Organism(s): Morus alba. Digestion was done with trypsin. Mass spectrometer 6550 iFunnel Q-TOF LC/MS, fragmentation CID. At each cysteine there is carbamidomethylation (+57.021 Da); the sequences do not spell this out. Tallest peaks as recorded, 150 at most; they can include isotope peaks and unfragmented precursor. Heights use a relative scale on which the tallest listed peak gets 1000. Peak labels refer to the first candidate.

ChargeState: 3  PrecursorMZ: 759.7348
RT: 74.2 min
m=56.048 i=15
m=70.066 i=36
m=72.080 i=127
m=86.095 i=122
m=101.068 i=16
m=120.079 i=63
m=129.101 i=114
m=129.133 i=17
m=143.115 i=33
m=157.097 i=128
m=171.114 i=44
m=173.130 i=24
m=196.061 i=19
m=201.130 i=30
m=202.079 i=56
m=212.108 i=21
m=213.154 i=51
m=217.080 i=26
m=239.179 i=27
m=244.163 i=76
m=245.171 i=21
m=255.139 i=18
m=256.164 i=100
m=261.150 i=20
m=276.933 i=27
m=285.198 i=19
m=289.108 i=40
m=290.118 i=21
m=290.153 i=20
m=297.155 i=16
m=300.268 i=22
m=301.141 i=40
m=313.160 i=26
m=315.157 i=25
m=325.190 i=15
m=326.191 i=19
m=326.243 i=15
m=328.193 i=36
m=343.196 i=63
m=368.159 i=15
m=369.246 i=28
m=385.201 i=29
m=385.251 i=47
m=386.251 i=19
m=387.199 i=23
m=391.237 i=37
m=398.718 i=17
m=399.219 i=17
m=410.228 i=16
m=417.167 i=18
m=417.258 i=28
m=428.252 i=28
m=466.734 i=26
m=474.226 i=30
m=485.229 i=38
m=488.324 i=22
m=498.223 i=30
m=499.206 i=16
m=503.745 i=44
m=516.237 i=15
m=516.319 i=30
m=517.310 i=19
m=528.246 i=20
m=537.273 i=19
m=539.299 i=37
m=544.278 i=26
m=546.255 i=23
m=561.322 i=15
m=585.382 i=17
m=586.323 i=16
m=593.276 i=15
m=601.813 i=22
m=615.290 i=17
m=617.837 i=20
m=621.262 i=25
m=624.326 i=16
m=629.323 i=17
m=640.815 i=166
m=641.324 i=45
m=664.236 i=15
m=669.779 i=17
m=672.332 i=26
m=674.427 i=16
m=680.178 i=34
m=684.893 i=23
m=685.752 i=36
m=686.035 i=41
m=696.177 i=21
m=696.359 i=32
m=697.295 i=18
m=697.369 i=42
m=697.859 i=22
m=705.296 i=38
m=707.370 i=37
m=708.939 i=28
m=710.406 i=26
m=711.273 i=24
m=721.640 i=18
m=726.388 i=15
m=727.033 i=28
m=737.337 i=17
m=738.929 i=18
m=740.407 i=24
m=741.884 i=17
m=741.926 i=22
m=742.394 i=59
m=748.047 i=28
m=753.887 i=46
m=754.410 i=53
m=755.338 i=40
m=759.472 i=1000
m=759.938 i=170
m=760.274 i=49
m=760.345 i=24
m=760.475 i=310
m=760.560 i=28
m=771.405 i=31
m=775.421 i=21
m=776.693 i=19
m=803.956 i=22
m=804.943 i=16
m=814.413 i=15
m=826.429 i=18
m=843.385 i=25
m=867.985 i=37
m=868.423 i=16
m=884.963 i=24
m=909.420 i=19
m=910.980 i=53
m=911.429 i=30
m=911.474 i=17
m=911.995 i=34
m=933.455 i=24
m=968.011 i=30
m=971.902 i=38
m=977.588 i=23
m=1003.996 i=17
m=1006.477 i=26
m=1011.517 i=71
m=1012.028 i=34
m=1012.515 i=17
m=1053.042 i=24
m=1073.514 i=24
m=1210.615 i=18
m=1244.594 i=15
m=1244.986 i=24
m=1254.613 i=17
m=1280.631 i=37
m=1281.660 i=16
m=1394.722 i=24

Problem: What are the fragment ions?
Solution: 70.066: immonium P, 72.080: immonium V, 86.095: immonium L/I, 129.101: a1, 157.097: b1, 256.164: b2, 325.190: b3-H2O, 326.243: internal VIL, 343.196: b3, 428.252: internal SQVI, 539.299: y5, 544.278: b5, 640.815: y12²⁺, 672.332: b6, 697.369: y13²⁺, 771.405: b7, 910.980: y17²⁺, 911.474: y17²⁺ M+1, 968.011: y18²⁺, 1011.517: y19²⁺, 1012.028: y19²⁺ M+1, 1280.631: y12

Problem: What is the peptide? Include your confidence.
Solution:
* [Carbamyl]-LVSNSQVILPNSENTVGGHLR (prob. 0.90)